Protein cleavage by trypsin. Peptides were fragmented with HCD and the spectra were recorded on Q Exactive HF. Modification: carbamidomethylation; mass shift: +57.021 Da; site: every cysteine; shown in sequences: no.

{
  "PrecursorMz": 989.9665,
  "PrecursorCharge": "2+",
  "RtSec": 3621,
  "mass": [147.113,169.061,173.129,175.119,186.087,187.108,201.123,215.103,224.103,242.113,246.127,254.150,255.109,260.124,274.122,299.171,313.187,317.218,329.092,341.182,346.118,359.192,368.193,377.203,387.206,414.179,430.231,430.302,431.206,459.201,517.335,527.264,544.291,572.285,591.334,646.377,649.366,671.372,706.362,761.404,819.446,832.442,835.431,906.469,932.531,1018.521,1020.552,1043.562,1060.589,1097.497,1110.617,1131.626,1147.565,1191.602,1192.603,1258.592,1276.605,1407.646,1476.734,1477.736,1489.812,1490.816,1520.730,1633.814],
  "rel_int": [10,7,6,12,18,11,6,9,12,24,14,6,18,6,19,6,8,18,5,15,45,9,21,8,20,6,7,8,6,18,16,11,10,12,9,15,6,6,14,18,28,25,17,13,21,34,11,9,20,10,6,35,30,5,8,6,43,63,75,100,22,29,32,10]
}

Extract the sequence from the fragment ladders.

The precursor m/z of 989.9665 at charge 2+ translates to a neutral mass of 1977.918 Da.

The y-ion series, read from the C-terminus, with a start of 19.018 (water plus a proton):
y1 147.113: +128.095 = K
y3 317.218: +170.105 = a gap that could be A + V, or G + L/I
y4 430.302: +113.084 = L/I
y5 517.335: +87.033 = S
y6 646.377: +129.042 = E
y7 761.404: +115.027 = D
y8 832.442: +71.038 = A
y9 1018.521: +186.079 = W
y10 1147.565: +129.044 = E
y11 1276.605: +129.040 = E
y12 1407.646: +131.041 = M
y13 1520.730: +113.084 = L/I
y14 1633.814: +113.084 = L/I
Final y -> MH+: 345.11 = an unread stretch

b series, reading in from the N-terminus, initial value a proton (1.007):
b2 186.087: +185.080 = a gap that could be A + N, or G + Q
b3 346.118: +160.031 = C(+57.02)
b4 459.201: +113.083 = L/I
b5 572.285: +113.084 = L/I

Partial sequence: <185.080>CLLMEEWADESL<170.105>K. I and L are not distinguished.

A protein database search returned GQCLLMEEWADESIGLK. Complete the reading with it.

- GQ: calculated 185.080, observed 185.080
- GL: calculated 170.106, observed 170.105
Peptide mass: 1977.918 Da (calculated).

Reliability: 0.99
Fragment annotation: {"147.113": "y1", "317.218": "y3", "430.302": "y4", "517.335": "y5", "646.377": "y6", "761.404": "y7", "832.442": "y8", "1018.521": "y9", "1147.565": "y10", "1276.605": "y11", "1407.646": "y12", "1520.730": "y13", "1633.814": "y14", "186.087": "b2", "346.118": "b3", "459.201": "b4", "572.285": "b5", "1258.592": "y11-H2O", "169.061": "b2-NH3", "329.092": "b3-NH3", "431.206": "a4", "544.291": "a5", "387.206": "internal CLL"}